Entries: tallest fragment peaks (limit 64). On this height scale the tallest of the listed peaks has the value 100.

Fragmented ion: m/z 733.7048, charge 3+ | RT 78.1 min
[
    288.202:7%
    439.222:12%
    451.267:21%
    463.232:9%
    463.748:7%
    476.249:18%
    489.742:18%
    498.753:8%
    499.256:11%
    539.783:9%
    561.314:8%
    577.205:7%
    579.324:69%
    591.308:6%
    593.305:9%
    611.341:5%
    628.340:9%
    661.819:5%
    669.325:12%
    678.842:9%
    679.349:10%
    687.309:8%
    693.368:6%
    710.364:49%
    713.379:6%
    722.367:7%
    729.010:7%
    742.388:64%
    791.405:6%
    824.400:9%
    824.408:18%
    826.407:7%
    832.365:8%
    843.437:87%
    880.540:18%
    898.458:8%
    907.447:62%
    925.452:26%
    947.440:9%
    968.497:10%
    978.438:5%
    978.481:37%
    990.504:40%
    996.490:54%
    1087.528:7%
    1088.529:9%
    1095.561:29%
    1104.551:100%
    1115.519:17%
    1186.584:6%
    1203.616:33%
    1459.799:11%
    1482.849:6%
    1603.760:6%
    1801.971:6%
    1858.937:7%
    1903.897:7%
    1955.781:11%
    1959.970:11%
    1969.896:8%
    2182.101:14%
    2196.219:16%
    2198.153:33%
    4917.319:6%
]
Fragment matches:
288.20 y2 +LR
451.27 y3 +Y
742.39 y5 +YQ
843.44 y6 +T
990.50 y7 +F
1104.55 y8 +N
1203.62 y9 +V
579.32 b6
710.36 b7 +M
824.41 b8 +N
925.45 b9 +T
463.23 b9^2
996.49 b10 +A
498.75 b10^2
1095.56 b11 +V
678.84 b13^2 +NF
826.41 y6-17
1087.53 y8-17
1186.58 y9-17
593.31 y9-18^2
679.35 y11-18^2
561.31 b6-18
907.45 b9-18
978.48 b10-18
489.74 b10-18^2
1603.76 b15-17
968.50 a10
1088.53 y8-17 iso1
Proposed sequence: THGIGIMNTAVNFTYQYLR
Confidence: near certain, 99%
Formula: C99H151N27O28S | Calculated monoisotopic mass: 2198.0943 Da | Error: -0.8 ppm | Intensity explained: 70% | Backbone bonds with an ion: 11 of 18 | Neutral mass: 2198.093 Da | Order taken from the database: T1-I6, Y15-Q16, L18-R19

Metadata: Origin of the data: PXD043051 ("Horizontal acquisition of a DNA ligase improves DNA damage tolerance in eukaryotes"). Derived from Adineta vaga. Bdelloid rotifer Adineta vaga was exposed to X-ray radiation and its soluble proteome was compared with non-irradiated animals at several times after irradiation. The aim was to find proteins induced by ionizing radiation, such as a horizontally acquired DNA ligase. Recorded for this sample: material: whole animal soluble protein extract. For digestion, trypsin was used. These spectra were measured on timsTOF Pro.